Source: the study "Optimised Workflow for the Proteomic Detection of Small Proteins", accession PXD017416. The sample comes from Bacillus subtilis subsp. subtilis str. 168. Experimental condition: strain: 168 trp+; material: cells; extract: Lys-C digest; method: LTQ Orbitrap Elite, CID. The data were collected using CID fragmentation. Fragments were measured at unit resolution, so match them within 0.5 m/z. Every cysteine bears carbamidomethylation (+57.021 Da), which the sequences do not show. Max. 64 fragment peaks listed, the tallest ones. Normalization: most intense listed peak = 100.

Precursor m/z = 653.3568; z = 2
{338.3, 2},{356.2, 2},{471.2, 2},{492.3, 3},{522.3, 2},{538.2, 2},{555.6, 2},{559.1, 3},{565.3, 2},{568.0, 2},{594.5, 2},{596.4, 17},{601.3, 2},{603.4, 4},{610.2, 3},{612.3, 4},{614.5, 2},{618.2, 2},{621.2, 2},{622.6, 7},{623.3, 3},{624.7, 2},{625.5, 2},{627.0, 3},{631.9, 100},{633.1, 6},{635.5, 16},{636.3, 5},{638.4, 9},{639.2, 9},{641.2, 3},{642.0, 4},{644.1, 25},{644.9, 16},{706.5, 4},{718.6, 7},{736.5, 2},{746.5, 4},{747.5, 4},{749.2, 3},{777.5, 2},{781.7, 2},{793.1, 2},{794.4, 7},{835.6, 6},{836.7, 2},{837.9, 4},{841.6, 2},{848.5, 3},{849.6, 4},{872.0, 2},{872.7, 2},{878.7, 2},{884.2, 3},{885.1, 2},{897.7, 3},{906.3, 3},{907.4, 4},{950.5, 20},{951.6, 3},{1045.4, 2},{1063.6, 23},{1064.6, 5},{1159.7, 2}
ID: [Carbamyl]-AKLDETLTMLK (confidence 0.75); else AK[Carbamyl]LDETLTMLK (confidence 0.10)
The fragments leave the site open.
Protein match: Putative aminopeptidase YsdC (ysdC, P94521)
Position in protein: 2-12
Protein's organism: Bacillus subtilis
Identified fragments for the first candidate: 492.3 is y_4 | 706.5 is y_6 +TL | 835.6 is y_7 +E | 950.5 is y_8 +D | 1063.6 is y_9 +L | 596.4 is y_10^2 +K | 356.2 is b_3 +[Carbamyl]-AKL | 471.2 is b_4 +D | 1159.7 is b_10 | 338.3 is b_3-H2O | 644.1 is prec-H2O^2 | 836.7 is y_7 M+1 | 951.6 is y_8 M+1 | 1064.6 is y_9 M+1